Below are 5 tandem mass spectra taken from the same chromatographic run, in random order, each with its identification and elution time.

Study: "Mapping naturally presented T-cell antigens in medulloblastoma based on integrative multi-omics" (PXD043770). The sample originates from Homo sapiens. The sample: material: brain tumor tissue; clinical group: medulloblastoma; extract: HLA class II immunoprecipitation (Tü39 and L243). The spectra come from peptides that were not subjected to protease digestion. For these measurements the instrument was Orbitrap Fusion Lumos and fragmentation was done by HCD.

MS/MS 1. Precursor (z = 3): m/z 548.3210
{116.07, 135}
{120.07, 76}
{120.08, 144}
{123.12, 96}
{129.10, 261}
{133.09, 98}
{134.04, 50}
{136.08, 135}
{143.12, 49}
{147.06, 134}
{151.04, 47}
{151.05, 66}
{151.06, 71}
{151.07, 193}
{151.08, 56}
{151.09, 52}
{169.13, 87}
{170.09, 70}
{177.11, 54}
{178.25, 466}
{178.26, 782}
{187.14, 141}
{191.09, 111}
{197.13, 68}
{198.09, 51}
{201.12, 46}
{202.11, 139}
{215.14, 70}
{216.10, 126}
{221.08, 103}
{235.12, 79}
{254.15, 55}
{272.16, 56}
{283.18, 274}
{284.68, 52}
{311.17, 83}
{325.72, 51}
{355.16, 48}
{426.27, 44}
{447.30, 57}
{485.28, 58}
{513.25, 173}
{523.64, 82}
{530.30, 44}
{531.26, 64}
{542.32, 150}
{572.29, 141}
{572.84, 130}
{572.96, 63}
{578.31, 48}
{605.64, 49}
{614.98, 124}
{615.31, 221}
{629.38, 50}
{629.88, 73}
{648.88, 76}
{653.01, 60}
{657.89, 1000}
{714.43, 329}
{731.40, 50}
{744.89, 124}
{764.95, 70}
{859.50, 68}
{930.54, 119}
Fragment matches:
* 134.04 = y1
* 198.09 = b3-H2O
* 216.10 = b3
* 221.08 = y2
* 254.15 = internal-GTI-H2O
* 272.16 = internal-GTI
* 311.17 = b4-H2O
* 542.32 = p-H2O+++
* 572.84 = y10++
* 629.38 = y11++
* 629.88 = y11++ isotope
* 648.88 = y12-H2O++
* 657.89 = y12++
* 714.43 = y13++
* 731.40 = y6
* 764.95 = y14++
* 859.50 = y7
* 930.54 = y8
Candidate: GGTIGLTIAKRIQISD
How sure: 0.99
RT: 57.7 min

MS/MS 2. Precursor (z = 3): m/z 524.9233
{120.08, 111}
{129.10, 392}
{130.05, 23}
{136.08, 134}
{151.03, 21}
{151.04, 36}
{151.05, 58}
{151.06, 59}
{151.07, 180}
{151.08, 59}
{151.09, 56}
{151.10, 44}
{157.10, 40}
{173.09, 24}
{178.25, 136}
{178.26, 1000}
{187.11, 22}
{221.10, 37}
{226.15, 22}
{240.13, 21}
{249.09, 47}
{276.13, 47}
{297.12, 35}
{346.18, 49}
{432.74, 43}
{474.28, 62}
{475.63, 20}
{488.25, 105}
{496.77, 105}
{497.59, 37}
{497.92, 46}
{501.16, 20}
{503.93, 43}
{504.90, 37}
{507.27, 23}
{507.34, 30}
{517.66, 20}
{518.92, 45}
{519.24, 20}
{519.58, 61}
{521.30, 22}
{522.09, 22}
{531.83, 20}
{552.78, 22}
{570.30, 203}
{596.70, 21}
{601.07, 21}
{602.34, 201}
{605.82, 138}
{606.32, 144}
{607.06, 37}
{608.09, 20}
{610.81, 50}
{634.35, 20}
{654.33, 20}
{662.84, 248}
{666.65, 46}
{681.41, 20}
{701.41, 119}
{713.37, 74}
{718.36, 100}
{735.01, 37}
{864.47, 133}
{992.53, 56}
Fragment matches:
* 120.08 = imm(F)
* 136.08 = imm(Y)
* 221.10 = a2
* 249.09 = b2
* 346.18 = y3
* 432.74 = y7++
* 474.28 = y4
* 488.25 = y8-NH3++
* 496.77 = y8++
* 518.92 = p-H2O+++
* 519.24 = p-NH3+++
* 570.30 = y9++
* 602.34 = y5
* 605.82 = y10++
* 606.32 = y10++ isotope
* 654.33 = y11-NH3++
* 662.84 = y11++
* 701.41 = y6
* 713.37 = y12++
* 864.47 = y7
* 992.53 = y8
Candidate: M[Oxidation]TNAFQYVQKNRG
How sure: 0.99
RT: 34.2 min

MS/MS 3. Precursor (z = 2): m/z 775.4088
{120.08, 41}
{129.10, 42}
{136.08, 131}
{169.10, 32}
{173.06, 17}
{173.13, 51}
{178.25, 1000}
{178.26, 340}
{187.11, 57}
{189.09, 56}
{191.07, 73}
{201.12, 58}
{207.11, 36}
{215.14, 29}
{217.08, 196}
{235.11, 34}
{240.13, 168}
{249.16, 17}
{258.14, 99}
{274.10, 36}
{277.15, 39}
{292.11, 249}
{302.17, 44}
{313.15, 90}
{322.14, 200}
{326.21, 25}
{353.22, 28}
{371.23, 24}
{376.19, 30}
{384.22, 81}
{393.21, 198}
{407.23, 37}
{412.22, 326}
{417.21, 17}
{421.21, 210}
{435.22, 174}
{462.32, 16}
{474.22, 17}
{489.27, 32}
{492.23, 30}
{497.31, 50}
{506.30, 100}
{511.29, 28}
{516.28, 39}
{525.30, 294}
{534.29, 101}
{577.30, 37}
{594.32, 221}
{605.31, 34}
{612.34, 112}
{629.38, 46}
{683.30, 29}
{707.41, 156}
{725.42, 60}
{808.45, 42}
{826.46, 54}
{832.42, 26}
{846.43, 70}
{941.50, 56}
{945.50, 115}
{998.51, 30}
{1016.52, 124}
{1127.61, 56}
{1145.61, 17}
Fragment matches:
* 136.08 = imm(Y)
* 169.10 = b2-H2O
* 173.06 = y2-H2O
* 187.11 = b2
* 191.07 = y2
* 240.13 = b3-H2O
* 258.14 = b3
* 274.10 = y3-H2O
* 292.11 = y3
* 302.17 = internal-SIT
* 313.15 = internal-PTN
* 322.14 = internal-SAY
* 393.21 = a4
* 412.22 = internal-PTNV
* 421.21 = b4
* 435.22 = internal-SAYI
* 474.22 = y5-H2O
* 492.23 = y5
* 506.30 = a5
* 516.28 = b5-H2O
* 525.30 = internal-PTNVI
* 534.29 = b5
* 605.31 = y6
* 612.34 = internal-PTNVIS
* 846.43 = b8
* 945.50 = b9
* 998.51 = y10-H2O
* 1016.52 = y10
* 1127.61 = b11-H2O
* 1145.61 = b11
Candidate: VSAYIPTNVISITDG
How sure: 0.99
RT: 78.9 min

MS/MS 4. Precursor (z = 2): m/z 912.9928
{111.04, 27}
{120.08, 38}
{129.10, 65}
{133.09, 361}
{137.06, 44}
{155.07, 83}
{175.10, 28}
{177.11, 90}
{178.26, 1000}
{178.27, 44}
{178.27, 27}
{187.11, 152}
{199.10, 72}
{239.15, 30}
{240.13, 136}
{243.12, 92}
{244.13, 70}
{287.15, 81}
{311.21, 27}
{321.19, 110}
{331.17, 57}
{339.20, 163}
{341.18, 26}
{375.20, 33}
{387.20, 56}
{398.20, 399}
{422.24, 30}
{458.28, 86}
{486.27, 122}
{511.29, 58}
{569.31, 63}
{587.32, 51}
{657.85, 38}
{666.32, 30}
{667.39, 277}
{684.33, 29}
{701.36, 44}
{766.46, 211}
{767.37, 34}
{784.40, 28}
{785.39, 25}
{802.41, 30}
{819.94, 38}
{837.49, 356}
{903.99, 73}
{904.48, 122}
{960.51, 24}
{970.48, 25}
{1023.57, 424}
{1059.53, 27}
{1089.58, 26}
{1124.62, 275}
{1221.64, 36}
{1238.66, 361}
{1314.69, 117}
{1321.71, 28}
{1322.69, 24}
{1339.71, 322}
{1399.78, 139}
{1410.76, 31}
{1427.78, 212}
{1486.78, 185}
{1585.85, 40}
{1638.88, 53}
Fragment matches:
* 120.08 = imm(F)
* 187.11 = y2
* 240.13 = b2
* 244.13 = y3
* 311.21 = a3
* 321.19 = b3-H2O
* 339.20 = b3
* 398.20 = y5
* 458.28 = a4
* 486.27 = b4
* 511.29 = y6
* 569.31 = b5-H2O
* 587.32 = b5
* 657.85 = b11++
* 667.39 = y7
* 684.33 = b6-NH3
* 701.36 = b6
* 766.46 = y8
* 784.40 = b7-H2O
* 785.39 = b7-NH3
* 802.41 = b7
* 819.94 = b15++
* 837.49 = y9
* 903.99 = p-H2O++
* 904.48 = p-NH3++
* 970.48 = b8-H2O
* 1023.57 = y10
* 1059.53 = b9
* 1124.62 = y11
* 1221.64 = y12-NH3
* 1238.66 = y12
* 1314.69 = b11
* 1321.71 = y13-H2O
* 1322.69 = y13-NH3
* 1339.71 = y13
* 1399.78 = a12
* 1410.76 = b12-NH3
* 1427.78 = b12
* 1486.78 = y14
* 1585.85 = y15
* 1638.88 = b15
Candidate: [Gln->pyro-Glu]-QKVFTNTWAVRIPGGPA
How sure: 0.99
RT: 73.1 min

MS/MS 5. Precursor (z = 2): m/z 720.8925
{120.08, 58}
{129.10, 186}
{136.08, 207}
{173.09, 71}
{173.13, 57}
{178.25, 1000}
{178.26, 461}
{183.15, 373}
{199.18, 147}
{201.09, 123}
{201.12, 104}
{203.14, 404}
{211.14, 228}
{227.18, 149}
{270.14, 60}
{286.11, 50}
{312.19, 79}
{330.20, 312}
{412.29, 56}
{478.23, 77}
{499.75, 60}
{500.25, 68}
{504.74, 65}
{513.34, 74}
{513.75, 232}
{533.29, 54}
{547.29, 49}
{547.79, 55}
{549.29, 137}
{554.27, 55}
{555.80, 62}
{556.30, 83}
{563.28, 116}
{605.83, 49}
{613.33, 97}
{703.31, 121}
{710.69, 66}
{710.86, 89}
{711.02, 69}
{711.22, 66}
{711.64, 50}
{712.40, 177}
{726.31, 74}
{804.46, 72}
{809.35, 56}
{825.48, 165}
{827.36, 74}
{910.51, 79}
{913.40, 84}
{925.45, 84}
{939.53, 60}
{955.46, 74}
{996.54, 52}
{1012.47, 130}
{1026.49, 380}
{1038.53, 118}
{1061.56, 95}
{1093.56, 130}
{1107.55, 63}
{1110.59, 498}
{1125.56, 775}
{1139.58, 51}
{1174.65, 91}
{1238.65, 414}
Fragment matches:
* 136.08 = imm(Y)
* 173.13 = a2
* 201.12 = b2
* 203.14 = y2
* 270.14 = b3-H2O
* 412.29 = internal-KAVI
* 478.23 = b8++
* 504.74 = b9-H2O++
* 513.75 = b9++
* 563.28 = b10++
* 726.31 = b6
* 809.35 = b7-H2O
* 827.36 = b7
* 955.46 = b8
* 1026.49 = b9
* 1061.56 = b10-CH4SO
* 1107.55 = b10-H2O
* 1125.56 = b10
* 1174.65 = b11-CH4SO
* 1238.65 = b11
Candidate: ISSM[Oxidation]YQTKAVIIA
How sure: 0.99
RT: 48.7 min